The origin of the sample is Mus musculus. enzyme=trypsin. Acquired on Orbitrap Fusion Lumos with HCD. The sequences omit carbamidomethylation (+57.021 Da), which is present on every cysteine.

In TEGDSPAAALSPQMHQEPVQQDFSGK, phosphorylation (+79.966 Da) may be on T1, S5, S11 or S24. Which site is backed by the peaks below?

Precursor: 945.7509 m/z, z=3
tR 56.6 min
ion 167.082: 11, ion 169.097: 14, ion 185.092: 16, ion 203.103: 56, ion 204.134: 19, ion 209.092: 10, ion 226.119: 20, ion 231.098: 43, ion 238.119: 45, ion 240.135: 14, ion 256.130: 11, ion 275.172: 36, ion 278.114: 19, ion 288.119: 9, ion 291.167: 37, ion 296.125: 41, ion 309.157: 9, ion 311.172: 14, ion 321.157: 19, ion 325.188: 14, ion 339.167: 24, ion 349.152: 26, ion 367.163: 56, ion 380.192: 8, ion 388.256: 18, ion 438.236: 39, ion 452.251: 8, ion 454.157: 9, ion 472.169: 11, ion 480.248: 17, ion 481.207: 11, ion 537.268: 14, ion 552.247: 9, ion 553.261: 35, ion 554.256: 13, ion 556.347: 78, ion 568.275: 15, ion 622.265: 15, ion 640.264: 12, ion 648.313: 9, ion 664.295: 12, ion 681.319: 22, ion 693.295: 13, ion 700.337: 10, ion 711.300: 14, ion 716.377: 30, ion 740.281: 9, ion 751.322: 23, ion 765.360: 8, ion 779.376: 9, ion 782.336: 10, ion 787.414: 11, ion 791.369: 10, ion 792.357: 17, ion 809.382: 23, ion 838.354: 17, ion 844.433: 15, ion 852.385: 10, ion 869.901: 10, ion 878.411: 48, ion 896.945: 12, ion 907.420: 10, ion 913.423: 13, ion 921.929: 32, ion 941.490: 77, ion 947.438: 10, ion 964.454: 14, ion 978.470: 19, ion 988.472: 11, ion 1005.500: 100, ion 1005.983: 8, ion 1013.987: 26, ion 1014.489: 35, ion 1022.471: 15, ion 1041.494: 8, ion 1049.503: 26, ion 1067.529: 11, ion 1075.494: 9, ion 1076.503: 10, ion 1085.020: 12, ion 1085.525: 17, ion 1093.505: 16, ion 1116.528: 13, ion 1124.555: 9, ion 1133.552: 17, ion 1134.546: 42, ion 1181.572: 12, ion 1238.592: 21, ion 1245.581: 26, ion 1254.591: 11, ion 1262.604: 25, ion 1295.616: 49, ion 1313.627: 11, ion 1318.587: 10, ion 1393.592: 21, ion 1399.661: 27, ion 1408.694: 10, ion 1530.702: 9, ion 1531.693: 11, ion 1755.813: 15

It sits on S5: TEGDS(+79.97)PAAALSPQMHQEPVQQDFSGK. S5, not T1, is consistent with b2 at 231.098 and b3 at 288.119. Evidence: y16^2 at 921.929, y18^2 at 1013.987 and y19^2 at 1049.503. Fits S5. Does not fit S11. Take y15^2 at 878.411, y9 at 1005.500 and y10 at 1134.546: this evidence fits S5 and not S24.

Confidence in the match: 99%
Identified fragments: 167.082 SP-18 internal, 169.097 PA internal, 185.092 SP internal, 203.103 a2, 204.134 y2, 226.119 PQ internal, 231.098 b2, 240.135 PAA internal, 288.119 b3, 291.167 y3, 311.172 PAAA internal, 325.188 PVQ internal, 438.236 y4, 472.169 b5-98, 553.261 y5, 568.275 PVQQD internal, 640.264 b7-98, 664.295 y6-17, 681.319 y6, 700.337 y12^2, 711.300 b8-98, 751.322 PQMHQE internal, 782.336 b9-98, 791.369 y7-18, 792.357 y7-17, 809.382 y7, 869.901 y15-17^2, 878.411 y15^2, 921.929 y16^2, 978.470 y17^2, 988.472 y9-17, 1005.500 y9, 1013.987 y18^2, 1014.489 y18^2 iso1, 1049.503 y19^2, 1076.503 y20-17^2, 1085.020 y20^2, 1085.525 y20^2 iso1, 1116.528 y10-18, 1124.555 y21-18^2, 1133.552 y21^2, 1134.546 y10, 1245.581 y11-17, 1262.604 y11, 1399.661 y12, 1530.702 y13, 1531.693 y13 iso1, 1755.813 y15